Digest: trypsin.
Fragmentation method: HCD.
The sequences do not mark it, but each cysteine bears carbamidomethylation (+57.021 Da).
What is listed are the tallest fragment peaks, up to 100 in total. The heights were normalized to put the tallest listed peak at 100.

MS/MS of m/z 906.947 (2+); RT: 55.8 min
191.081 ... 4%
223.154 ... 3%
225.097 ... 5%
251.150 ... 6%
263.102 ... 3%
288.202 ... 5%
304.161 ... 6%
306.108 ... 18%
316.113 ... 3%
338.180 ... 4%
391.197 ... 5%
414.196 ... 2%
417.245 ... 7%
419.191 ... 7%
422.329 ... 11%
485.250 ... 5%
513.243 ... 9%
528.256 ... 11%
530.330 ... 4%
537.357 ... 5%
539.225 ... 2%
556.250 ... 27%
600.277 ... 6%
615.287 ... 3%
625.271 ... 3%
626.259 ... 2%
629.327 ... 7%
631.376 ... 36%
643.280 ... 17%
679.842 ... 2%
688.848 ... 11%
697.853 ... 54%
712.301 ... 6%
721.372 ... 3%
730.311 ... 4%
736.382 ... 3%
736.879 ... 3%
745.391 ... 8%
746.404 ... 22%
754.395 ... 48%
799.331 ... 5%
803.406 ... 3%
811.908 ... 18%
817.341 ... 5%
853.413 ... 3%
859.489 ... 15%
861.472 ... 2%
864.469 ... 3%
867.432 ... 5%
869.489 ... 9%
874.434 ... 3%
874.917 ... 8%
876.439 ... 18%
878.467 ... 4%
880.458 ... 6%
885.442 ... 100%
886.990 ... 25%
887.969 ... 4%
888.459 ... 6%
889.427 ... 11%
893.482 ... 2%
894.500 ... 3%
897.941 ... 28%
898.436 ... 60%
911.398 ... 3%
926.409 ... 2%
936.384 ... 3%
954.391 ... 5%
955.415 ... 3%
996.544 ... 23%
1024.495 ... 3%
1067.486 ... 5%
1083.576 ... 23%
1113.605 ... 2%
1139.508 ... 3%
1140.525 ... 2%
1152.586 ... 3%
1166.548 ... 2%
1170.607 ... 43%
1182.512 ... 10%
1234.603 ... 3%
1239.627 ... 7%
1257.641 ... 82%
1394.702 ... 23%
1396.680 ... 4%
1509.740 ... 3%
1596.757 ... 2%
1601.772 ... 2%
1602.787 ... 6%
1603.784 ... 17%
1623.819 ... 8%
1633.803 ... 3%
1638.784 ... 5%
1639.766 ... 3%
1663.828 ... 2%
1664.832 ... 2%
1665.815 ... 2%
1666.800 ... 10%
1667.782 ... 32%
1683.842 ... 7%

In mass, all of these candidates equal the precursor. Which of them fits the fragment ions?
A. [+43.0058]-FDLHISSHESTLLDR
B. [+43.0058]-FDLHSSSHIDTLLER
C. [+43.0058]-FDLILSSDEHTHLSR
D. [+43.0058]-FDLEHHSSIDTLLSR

B

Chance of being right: 0.99
Labelled peaks: y2 (304.161), y3 (417.245), y4 (530.330), y5 (631.376), y6 (746.404), y7 (859.489), y8 (996.544), y9 (1083.576), y10 (1170.607), y11 (1257.641), y11++ (629.327), y12 (1394.702), y12++ (697.853), y13++ (754.395), y14++ (811.908), b1 (191.081), b2 (306.108), b3 (419.191), b4 (556.250), b5 (643.280), b6 (730.311), b7 (817.341), b9 (1067.486), b10 (1182.512), b13 (1509.740), b14 (1638.784), y11-H2O (1239.627), y12-H2O++ (688.848), y13-H2O++ (745.391), b5-H2O (625.271), b6-H2O (712.301), b7-H2O (799.331), a3 (391.197), a4 (528.256), a5 (615.287), precursor-H2O++ (897.941), precursor-NH3++ (898.436), internal LH-CO (223.154), internal HS (225.097), internal LH (251.150), internal LHS (338.180)